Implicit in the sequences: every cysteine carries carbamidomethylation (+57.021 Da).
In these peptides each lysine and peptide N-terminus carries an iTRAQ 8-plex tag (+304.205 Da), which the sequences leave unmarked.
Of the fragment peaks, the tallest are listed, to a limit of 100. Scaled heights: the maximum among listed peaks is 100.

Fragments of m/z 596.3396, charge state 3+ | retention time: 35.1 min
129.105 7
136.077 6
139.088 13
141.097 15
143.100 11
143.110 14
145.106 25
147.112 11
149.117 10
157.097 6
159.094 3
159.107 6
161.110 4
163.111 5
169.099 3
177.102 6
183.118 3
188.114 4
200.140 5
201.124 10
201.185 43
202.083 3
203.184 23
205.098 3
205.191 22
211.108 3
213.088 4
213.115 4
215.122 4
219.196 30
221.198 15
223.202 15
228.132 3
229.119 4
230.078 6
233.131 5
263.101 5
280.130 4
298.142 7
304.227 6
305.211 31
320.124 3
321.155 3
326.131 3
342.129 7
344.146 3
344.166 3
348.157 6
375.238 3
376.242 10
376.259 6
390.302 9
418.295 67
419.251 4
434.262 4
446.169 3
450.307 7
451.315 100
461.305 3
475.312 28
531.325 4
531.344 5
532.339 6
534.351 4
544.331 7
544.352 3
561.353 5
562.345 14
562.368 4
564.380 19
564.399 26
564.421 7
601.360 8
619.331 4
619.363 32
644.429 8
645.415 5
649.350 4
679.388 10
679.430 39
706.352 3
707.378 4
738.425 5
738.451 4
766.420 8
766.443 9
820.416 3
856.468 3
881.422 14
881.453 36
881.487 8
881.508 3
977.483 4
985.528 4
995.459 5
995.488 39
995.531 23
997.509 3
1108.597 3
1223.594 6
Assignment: IGSGFDNIDIK, 99%
Modifications: only the fixed ones | Precursor mass error: -6.5 ppm | Backbone bonds with an ion: 10 of 10 | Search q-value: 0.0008 | Protein match: C-terminal binding protein 1 (CTBP1, A0ABI7VU69) | Taxon: Felis catus | Observed mass: 1785.997 Da | Order not fixed by the main ion series: none
Ion assignments:
y1 451.315
y2 564.399
y3 679.430
b1 418.295
b2 475.312
b3 562.345
b4 619.363
b5 766.443
b6 881.453
b7 995.488
b8 1108.597
b9 1223.594
b3-H2O 544.331
b4-H2O 601.360
b7-H2O 977.483
a1 390.302
a3 534.351
internal GFD 320.124
intact tag 305.211

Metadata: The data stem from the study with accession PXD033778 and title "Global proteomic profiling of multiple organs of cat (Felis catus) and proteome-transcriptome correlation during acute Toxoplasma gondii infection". Sample origin: Felis catus. Conditions of this sample: time: 7 days post-infection. Cleaved with trypsin. The measurements were made on TripleTOF 5600.